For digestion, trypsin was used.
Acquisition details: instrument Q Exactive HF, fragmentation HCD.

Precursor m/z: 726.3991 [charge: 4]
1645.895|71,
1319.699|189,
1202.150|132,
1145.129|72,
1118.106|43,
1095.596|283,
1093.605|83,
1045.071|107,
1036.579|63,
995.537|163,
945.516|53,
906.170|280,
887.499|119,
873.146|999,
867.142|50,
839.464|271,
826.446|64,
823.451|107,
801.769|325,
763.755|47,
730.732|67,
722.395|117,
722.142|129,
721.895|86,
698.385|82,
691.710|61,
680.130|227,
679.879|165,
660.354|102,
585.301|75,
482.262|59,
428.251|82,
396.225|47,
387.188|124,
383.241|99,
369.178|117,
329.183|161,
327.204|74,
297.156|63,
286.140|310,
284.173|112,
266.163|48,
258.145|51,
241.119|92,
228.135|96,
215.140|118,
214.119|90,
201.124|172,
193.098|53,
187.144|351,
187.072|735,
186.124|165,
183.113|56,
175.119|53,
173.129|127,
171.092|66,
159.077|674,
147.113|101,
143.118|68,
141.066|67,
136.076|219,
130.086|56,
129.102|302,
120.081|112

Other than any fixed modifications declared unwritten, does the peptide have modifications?
No reportable modification.

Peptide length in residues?
Residue count: 27.

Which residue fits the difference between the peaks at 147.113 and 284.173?
The distance between the peaks is 137.060, which fits the residue mass of histidine (H), 137.059.

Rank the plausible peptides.
DAVTINVTVTDKPTKPEGPIQISDVHK [99%]

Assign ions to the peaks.
147.113 y1+, 284.173 y2+, 383.241 y3+, 585.301 y5+, 698.385 y6+, 826.446 y7+, 1036.579 y9+, 1093.605 y10+, 1319.699 y12+, 660.354 y12++, 1645.895 y15+, 823.451 y15++, 887.499 y16++, 995.537 y18++, 1045.071 y19++, 1095.596 y20++, 730.732 y20+++, 1145.129 y21++, 763.755 y21+++, 1202.150 y22++, 801.769 y22+++, 839.464 y23+++, 873.146 y24+++, 906.170 y25+++, 679.879 y25++++, 187.072 b2+, 286.140 b3+, 387.188 b4+, 129.102 y1-H2O+, 130.086 y1-NH3+, 266.163 y2-H2O+, 369.178 b4-H2O+, 482.262 b5-H2O+, 159.077 a2+, 258.145 a3+, 721.895 precursor-H2O++++, 722.142 precursor-NH3++++, 173.129 VT-CO internal, 183.113 VT-H2O internal, 186.124 NV-CO internal, 187.144 TI-CO internal, 201.124 VT internal, 214.119 NV internal, 215.140 TI internal, 228.135 IN internal, 327.204 INV internal, 329.183 TIN internal, 396.225 GPIQ internal, 428.251 VTIN internal, 680.130 y25++++ isotope, 722.395 precursor-NH3++++ isotope